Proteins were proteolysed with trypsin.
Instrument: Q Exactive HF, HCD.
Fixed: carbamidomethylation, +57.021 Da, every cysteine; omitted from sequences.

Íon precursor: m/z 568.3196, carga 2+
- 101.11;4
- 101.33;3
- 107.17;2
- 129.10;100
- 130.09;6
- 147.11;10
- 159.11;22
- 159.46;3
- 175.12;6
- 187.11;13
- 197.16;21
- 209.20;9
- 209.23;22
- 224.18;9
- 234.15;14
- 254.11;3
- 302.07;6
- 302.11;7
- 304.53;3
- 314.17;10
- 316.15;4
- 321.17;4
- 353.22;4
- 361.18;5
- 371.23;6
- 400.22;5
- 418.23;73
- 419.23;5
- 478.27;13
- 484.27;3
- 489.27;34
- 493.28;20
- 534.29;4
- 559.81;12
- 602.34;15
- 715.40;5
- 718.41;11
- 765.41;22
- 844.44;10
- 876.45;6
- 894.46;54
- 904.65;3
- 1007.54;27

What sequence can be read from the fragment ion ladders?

The 2+ precursor at m/z 568.3196 corresponds to a neutral mass of 1134.625 Da.

For the y series, read from the C-terminus and start from water plus a proton (19.018):
y1 147.11: +128.09 = K
y2 234.15: +87.04 = S
y3 321.17: +87.02 = S
y4 418.23: +97.06 = P
y5 489.27: +71.04 = A
y7 765.41: +276.14 = a gap that may be L/I + Y (this step gives no order)
y8 894.46: +129.05 = E
y9 1007.54: +113.08 = L/I
Whole peptide (MH+) minus the last y ion: 128.09 = K

Series: b; read from: N-terminus; start: a proton (1.007):
b? 371.23: +370.22 = unidentified residues
b? 534.29: +163.06 = Y
b? 718.41: +184.12 = a gap that may be A + L/I (this step gives no order)

From b 534.29, y 489.27 and the neutral mass: 113.08 = L/I

Peptide: KIEYIAPSSK | calculated mass: 1134.628 Da. Telling L from I takes more than these masses.

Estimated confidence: 0.99
Marked peaks: {"129.10": "y1-H2O", "418.23": "y4", "894.46": "y8", "489.27": "y5", "1007.54": "y9", "765.41": "y7", "234.15": "y2", "559.81": "prec-NH3++", "718.41": "b6", "147.11": "y1", "224.18": "b2-H2O", "130.09": "y1-NH3", "876.45": "y8-H2O", "371.23": "b3", "400.22": "y4-H2O", "534.29": "b4", "101.11": "a1", "321.17": "y3", "353.22": "b3-H2O"}